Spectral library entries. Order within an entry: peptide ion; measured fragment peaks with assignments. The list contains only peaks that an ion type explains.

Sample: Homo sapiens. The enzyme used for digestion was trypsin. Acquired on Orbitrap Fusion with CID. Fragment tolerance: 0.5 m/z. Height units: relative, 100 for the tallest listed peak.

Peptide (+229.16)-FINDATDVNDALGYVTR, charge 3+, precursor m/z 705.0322
375.12	20	y3
538.24	33	y4
553.23	37	b8++
595.26	98	y5
601.41	9	b9-H2O++
667.99	20	b10++
699.00	32	precursor-H2O+++
708.36	20	y6
719.37	46	b4
750.84	18	b12-H2O++
759.77	100	b12++
788.68	41	b13++
790.43	19	b5
919.52	74	b15++
970.03	40	b16++
1006.51	26	b7
1008.56	26	y9
1105.53	20	b8
Posterior probability: 99%